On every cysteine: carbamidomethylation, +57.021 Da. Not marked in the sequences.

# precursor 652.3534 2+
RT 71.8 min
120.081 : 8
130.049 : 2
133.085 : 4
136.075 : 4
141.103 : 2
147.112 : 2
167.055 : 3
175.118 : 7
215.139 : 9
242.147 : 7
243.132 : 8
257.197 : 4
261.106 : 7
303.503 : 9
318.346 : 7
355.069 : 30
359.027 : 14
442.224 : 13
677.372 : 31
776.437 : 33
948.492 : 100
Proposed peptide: ELIGDVFNQLR 99%
PTMs: none
Precursor error: -0.7 ppm
Intensity explained: 66%
Protein match: 5'-nucleotidase (CHLRE_13g573150v5, A0A2K3CZW1)
Taxon: Chlamydomonas reinhardtii
Order not fixed by the main ion series: E1-L2, G4-D5, F7-L10
Fragment matches: 120.081 is Imm-F; 175.118 is y1; 215.139 is a2; 242.147 is QL internal; 243.132 is b2; 677.372 is y5; 776.437 is y6; 948.492 is y8

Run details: Sampled organism(s): Chlamydomonas reinhardtii. Sample conditions: material: cells, membrane-enriched pellet; treatment: UV-B; time: 16 h; medium: High Salt Medium. Protease: trypsin. The peptides were measured on Q Exactive HF.